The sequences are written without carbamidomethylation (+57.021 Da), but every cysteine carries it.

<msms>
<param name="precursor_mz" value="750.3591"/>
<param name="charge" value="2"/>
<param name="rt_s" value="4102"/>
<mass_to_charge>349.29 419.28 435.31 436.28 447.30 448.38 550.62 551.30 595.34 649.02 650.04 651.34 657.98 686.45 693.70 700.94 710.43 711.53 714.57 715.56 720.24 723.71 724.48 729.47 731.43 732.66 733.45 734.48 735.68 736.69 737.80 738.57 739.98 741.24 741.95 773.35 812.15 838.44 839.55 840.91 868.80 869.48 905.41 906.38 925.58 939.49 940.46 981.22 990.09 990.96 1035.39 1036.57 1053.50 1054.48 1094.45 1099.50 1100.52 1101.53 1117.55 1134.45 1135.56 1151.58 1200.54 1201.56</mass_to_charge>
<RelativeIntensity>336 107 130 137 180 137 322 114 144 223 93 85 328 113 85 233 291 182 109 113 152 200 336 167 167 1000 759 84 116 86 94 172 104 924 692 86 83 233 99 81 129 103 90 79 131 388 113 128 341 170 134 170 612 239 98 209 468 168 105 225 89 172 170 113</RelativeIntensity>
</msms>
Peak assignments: y3 (349.29) | a4 (419.28) | b4 (447.30) | y5 (595.34) | y11++ (657.98) | y6 (710.43) | prec-H2O++ (741.24) | b7-NH3 (773.35) | y7 (838.44) | y7 M+1 (839.55) | b8 (905.41) | y8 (939.49) | y8 M+1 (940.46) | y9-NH3 (1036.57) | y9 (1053.50) | y9 M+1 (1054.48) | b10 (1151.58) | y10 (1200.54) | y10 M+1 (1201.56)
Top hit: ANNFNTQDFVMAK
Certainty: 0.90
Modified residues: none; Molecular formula: C65H98N18O21S; Monoisotopic mass: 1498.6875 Da; Matched intensity: 35%; Bond coverage: 8 of 12; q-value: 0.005; Residues the ladder does not order: A1-N2, F9-V10, M11-K13

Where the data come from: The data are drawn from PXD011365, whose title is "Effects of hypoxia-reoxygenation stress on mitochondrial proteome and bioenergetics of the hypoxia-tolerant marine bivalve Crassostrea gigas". The sample was sourced from Magallana gigas. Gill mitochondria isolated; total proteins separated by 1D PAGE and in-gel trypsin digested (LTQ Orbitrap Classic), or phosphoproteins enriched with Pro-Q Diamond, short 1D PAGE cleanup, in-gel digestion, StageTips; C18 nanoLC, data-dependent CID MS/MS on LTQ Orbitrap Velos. Conditions of this sample: material: gill mitochondria; extract: phosphoprotein-enriched mitochondrial proteins. For digestion, trypsin was used. Fragment ions were generated by CID. Fragment m/z values are accurate only to about 0.5.